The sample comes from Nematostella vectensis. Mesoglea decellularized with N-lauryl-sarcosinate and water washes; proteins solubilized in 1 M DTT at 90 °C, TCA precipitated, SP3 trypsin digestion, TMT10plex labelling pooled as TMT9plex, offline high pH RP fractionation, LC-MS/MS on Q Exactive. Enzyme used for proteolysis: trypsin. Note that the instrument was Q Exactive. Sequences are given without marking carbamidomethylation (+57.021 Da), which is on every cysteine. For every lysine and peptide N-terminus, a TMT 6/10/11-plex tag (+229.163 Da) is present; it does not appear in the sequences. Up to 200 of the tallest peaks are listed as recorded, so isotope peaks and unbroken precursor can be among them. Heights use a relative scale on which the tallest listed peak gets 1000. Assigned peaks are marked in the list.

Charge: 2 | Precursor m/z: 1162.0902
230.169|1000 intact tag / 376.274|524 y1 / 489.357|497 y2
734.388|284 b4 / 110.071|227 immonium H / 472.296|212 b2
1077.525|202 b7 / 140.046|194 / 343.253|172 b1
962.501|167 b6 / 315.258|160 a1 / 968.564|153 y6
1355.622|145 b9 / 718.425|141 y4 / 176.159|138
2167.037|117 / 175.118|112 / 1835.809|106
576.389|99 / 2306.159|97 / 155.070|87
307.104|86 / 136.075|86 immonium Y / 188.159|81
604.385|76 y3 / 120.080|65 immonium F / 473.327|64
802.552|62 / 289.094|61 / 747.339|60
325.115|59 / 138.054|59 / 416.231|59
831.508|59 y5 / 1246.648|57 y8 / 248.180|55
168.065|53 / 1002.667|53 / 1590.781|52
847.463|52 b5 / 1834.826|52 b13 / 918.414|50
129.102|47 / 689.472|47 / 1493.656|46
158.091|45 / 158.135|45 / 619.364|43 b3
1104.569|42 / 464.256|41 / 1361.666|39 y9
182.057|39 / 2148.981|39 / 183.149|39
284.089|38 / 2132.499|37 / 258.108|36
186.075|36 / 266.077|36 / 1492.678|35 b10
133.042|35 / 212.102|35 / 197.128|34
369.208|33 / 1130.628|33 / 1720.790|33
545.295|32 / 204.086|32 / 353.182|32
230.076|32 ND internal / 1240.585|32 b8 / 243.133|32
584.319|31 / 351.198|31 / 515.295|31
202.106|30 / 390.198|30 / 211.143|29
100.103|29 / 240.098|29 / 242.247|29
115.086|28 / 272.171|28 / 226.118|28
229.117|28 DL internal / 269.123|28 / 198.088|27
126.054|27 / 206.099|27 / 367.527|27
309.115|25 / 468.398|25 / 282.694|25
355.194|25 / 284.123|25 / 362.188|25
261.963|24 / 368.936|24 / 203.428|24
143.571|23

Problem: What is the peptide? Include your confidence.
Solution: {"IEFDLDDYDHINDIK": 0.99}

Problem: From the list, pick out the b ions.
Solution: b1, b2, b3, b4, b5, b6, b7, b8, b9, b10 and b13.

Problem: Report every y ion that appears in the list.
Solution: y1, y2, y3, y4, y5, y6, y8 and y9.

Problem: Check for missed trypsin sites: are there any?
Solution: There are none.